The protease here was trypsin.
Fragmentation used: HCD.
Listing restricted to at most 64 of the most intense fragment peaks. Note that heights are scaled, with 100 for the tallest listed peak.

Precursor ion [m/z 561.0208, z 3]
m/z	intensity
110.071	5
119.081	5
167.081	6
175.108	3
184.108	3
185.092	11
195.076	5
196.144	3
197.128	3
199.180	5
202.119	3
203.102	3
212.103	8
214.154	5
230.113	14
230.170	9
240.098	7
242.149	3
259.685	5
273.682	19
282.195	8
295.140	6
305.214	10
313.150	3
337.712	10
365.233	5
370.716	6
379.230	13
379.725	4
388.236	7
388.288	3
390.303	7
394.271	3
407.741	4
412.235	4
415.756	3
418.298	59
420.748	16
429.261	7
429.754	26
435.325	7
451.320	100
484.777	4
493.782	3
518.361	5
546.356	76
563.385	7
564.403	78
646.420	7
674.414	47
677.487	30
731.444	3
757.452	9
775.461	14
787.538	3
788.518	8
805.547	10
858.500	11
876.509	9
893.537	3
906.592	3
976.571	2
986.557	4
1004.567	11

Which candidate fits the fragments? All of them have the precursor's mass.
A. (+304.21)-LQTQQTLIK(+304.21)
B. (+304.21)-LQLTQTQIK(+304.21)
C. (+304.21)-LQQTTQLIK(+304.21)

Choice C, (+304.21)-LQQTTQLIK(+304.21).

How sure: 99%
Peak assignments:
- internal TT-CO, 175.11
- internal TT-H2O, 185.09
- internal QT-CO, 202.12
- internal TT, 203.10
- internal QT-H2O, 212.10
- internal QL-CO, 214.15
- internal QT, 230.11
- internal QL, 242.15
- tag ion, 305.21
- a1, 390.30
- b1, 418.30
- y1, 451.32
- a2, 518.36
- b2, 546.36
- y2, 564.40
- a3, 646.42
- b3, 674.41
- y3, 677.49
- b4-H2O, 757.45
- b4, 775.46
- y4-H2O, 787.54
- y4-NH3, 788.52
- y4, 805.55
- b5-H2O, 858.50
- b5, 876.51
- y5, 906.59
- a6, 976.57
- b6-H2O, 986.56
- b6, 1004.57